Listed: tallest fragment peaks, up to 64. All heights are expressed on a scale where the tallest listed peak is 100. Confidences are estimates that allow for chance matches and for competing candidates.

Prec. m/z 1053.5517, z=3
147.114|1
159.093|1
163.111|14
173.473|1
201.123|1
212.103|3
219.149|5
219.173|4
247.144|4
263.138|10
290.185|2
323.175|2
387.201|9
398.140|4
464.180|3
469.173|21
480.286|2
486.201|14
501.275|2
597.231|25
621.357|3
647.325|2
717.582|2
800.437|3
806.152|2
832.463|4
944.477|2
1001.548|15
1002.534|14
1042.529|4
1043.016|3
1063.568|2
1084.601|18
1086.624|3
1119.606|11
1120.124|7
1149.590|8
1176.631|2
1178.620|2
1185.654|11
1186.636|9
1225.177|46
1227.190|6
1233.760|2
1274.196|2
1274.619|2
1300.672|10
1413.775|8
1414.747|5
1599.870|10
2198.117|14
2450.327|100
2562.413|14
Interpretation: FVC[Trioxidation]AQLPNPVLESISVIDTPGILSGEKQR - low, 40%; alternatively anything else - low, 60%
Neutral mass: 3157.633 Da
Fragment annotation:
147.114|1 [unknown]
159.093|1 [unknown]
163.111|14 [unknown]
173.473|1 [unknown]
201.123|1 [internal-SI]
212.103|3 [internal-PN]
219.149|5 [a2]
219.173|4 [unknown]
247.144|4 [b2]
263.138|10 [unknown]
290.185|2 [unknown]
323.175|2 [unknown]
387.201|9 [unknown]
398.140|4 [b3]
464.180|3 [internal-C[Trioxidation]AQL]
469.173|21 [b4]
480.286|2 [unknown]
486.201|14 [unknown]
501.275|2 [unknown]
597.231|25 [b5]
621.357|3 [unknown]
647.325|2 [unknown]
717.582|2 [unknown]
800.437|3 [y15²⁺]
806.152|2 [unknown]
832.463|4 [unknown]
944.477|2 [unknown]
1001.548|15 [unknown]
1002.534|14 [unknown]
1042.529|4 [unknown]
1043.016|3 [unknown]
1063.568|2 [unknown]
1084.601|18 [y10]
1086.624|3 [unknown]
1119.606|11 [y21²⁺]
1120.124|7 [unknown]
1149.590|8 [unknown]
1176.631|2 [y22²⁺]
1178.620|2 [unknown]
1185.654|11 [y11]
1186.636|9 [unknown]
1225.177|46 [y23²⁺]
1227.190|6 [unknown]
1233.760|2 [unknown]
1274.196|2 [unknown]
1274.619|2 [unknown]
1300.672|10 [y12]
1413.775|8 [y13]
1414.747|5 [unknown]
1599.870|10 [y15]
2198.117|14 [unknown]
2450.327|100 [unknown]
2562.413|14 [y24]

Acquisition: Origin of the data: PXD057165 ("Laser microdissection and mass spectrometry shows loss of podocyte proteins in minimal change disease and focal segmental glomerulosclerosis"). Species sampled: Homo sapiens. Experimental condition: material: kidney glomeruli (laser-microdissected, FFPE biopsy); clinical group: primary focal segmental glomerulosclerosis. Cleavage enzyme: trypsin. Tandem mass spectra were obtained on Q Exactive.